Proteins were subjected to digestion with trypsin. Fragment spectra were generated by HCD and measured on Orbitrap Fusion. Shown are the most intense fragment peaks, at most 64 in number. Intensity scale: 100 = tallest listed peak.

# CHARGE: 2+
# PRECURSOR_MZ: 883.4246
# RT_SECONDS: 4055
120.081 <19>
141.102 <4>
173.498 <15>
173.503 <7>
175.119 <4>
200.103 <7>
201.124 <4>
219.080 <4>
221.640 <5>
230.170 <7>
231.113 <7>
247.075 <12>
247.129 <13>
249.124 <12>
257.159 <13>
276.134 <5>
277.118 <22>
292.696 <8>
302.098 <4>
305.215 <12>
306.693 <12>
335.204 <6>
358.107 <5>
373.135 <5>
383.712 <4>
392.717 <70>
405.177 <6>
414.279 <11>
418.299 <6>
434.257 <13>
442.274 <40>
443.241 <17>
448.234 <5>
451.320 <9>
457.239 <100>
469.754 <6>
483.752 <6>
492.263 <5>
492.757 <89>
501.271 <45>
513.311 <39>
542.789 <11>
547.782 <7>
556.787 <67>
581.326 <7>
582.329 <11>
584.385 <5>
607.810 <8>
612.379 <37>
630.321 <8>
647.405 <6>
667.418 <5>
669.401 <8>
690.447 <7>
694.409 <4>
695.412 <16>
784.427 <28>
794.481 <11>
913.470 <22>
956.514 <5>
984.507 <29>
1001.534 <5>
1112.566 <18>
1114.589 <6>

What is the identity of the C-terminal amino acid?
That is leucine or isoleucine (L/I).

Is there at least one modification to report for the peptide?
Yes, namely a TMTpro tag on the N-terminus.

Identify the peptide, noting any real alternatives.
[+304.2071]-HAVGDEAQFEMDI
Probability correct: 0.99
Alternative assignments: none found

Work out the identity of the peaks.
457.24: b6 2+
492.76: b7 2+
556.79: b8 2+
442.27: b1
513.31: b2
612.38: b3
984.51: b7
784.43: b5
913.47: b6
277.12: internal FE
120.08: Imm-F
1112.57: b8
247.13: y2
249.12: internal FE-CO
305.22: cleaved tag
247.08: internal MD
414.28: a1
669.40: b4
630.32: b9 2+
547.78: b8-H2O 2+
200.10: internal AQ
483.75: b7-H2O 2+
405.18: internal QFE
584.39: a3
373.14: internal GDEA
956.51: a7
276.13: internal QF
448.23: b6-H2O 2+
219.08: internal MD-CO
302.10: internal GDE